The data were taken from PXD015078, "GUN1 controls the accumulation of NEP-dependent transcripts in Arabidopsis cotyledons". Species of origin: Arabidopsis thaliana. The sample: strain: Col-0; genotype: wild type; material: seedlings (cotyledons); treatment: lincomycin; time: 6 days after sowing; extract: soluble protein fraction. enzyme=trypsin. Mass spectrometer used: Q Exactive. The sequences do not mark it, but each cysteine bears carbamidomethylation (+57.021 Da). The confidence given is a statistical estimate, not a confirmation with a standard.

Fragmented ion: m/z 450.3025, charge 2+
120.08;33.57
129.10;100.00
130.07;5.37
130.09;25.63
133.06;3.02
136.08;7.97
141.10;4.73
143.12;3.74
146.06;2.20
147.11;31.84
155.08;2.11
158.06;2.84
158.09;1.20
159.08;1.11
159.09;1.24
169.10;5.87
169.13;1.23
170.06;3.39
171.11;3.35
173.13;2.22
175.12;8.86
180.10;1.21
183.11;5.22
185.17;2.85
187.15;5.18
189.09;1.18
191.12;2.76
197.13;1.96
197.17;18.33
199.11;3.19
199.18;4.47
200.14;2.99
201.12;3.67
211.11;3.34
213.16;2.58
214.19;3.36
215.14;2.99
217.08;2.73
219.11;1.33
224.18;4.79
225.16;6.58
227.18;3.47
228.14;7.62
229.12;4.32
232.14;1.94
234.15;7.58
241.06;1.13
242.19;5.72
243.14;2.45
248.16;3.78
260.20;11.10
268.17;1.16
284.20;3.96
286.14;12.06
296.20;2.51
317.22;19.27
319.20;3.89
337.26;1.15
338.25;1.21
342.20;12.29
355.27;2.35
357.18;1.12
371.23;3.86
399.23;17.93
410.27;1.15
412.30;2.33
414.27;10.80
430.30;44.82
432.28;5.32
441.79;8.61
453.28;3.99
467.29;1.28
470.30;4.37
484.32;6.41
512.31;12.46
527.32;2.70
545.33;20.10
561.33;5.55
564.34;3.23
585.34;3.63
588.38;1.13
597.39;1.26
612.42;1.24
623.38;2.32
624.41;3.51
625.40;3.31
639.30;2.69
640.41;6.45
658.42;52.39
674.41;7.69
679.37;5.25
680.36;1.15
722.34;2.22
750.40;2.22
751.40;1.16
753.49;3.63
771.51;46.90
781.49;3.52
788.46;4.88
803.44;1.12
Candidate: KLIDLGLK - 99%
Molecular formula: C42H78N10O11 | Cleavages seen: 7 of 7 | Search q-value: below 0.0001 | Residues whose order the peaks leave open: none
Labelled peaks: 129.10 y1-H2O+; 130.09 y1-NH3+; 143.12 LG-CO internal; 147.11 y1+; 171.11 LG internal; 199.18 LI-CO internal; 201.12 ID-CO internal; 214.19 a2+; 224.18 b2-H2O+; 225.16 b2-NH3+; 227.18 LI internal; 229.12 ID internal; 242.19 b2+; 260.20 y2+; 284.20 LGL internal; 286.14 DLG internal; 317.22 y3+; 337.26 b3-H2O+; 338.25 b3-NH3+; 342.20 LID internal; 355.27 b3+; 399.23 IDLG internal; 412.30 y4-H2O+; 430.30 y4+; 441.79 prec-NH3++; 470.30 b4+; 527.32 y5-H2O+; 545.33 y5+; 612.42 a6+; 623.38 b6-NH3+; 640.41 b6+; 658.42 y6+; 753.49 b7+; 771.51 y7+